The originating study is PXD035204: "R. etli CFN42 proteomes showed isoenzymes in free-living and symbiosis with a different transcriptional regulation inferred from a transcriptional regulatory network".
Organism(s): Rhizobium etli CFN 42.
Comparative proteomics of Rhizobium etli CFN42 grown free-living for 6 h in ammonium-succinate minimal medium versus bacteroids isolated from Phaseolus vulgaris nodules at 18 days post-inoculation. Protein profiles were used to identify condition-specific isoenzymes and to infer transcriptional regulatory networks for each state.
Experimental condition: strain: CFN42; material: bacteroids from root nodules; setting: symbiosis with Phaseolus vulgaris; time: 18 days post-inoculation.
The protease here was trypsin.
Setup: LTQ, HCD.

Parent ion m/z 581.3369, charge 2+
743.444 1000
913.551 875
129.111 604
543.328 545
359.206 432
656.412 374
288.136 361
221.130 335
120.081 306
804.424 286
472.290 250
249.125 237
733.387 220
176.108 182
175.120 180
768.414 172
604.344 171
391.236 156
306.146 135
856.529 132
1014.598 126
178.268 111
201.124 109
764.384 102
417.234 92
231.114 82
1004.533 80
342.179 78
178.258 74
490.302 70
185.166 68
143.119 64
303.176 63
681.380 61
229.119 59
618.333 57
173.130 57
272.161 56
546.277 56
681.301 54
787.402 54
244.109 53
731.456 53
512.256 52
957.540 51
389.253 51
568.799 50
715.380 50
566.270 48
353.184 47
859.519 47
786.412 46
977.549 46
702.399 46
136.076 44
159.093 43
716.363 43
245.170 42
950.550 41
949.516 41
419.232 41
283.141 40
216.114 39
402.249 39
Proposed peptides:
- FTGLSLAIPSR | 0.99
Mods: none; Mass error: +3.3 ppm; Intensity explained: 61%; Protein: tRNA modification GTPase MnmE (mnmE, Q2K2S0); Residues: 364-374; Protein's organism: Rhizobium etli; Observed mass: 1160.659 Da
Fragment ions: 175.12: y1; 359.21: y3; 472.29: y4; 543.33: y5; 656.41: y6; 743.44: y7; 856.53: y8; 913.55: y9; 1014.60: y10; 249.13: b2; 306.15: b3; 419.23: b4; 342.18: y3-NH3; 231.11: b2-H2O; 288.14: b3-H2O; 221.13: a2; 391.24: a4; 173.13: LS-CO internal; 201.12: LS internal; 272.16: TGL internal; 120.08: immonium F